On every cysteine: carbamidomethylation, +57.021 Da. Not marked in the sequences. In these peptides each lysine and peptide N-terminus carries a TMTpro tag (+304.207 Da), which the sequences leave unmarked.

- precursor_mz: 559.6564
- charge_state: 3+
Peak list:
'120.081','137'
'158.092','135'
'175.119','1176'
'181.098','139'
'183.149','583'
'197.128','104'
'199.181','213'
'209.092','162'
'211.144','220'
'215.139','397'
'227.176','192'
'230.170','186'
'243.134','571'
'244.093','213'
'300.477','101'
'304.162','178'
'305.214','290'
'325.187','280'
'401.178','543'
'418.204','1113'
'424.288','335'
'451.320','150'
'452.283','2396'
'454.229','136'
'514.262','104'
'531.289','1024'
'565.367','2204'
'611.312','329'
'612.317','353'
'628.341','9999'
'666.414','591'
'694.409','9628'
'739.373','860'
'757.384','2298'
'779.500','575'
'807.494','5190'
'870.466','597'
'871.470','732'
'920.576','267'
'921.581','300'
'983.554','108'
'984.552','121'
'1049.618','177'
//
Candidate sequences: {"FLELLEPLNER": "confident"}
Modifications: only the fixed ones
Molecular formula: C71[13C]7H126N16[15N]2O22
Theoretical neutral mass: 1675.9470 Da
Bonds covered: 10 of 10
Protein's organism: Python bivittatus
Measured neutral mass: 1675.947 Da
Ion assignments: immonium F at 120.081 | y1-17 at 158.092 | y1 at 175.119 | internal PL-28 at 183.149 | internal LL-28 at 199.181 | internal PL at 211.144 | internal LE-28 at 215.139 | internal LL at 227.176 | internal LE at 243.134 | internal NE at 244.093 | y2 at 304.162 | whole tag at 305.214 | internal PLN at 325.187 | y3-17 at 401.178 | y3 at 418.204 | a1 at 424.288 | b1 at 452.283 | internal EPLN at 454.229 | y4-17 at 514.262 | y4 at 531.289 | b2 at 565.367 | y5-17 at 611.312 | y5 at 628.341 | a3 at 666.414 | b3 at 694.409 | y6-18 at 739.373 | y6 at 757.384 | a4 at 779.500 | b4 at 807.494 | y7 at 870.466 | b5 at 920.576 | b5 isotope at 921.581 | y8 at 983.554 | y8 isotope at 984.552 | b6 at 1049.618

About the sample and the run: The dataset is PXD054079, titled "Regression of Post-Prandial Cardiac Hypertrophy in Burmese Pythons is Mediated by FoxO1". Organism: Python bivittatus. Sample conditions: material: heart ventricle tissue; mixed: pooled feeding timepoints (TMT multiplex). The proteins were cleaved with trypsin. The experiment used Q Exactive HF-X as its mass spectrometer. The software merged each recognised isotope cluster into one peak at charge 1.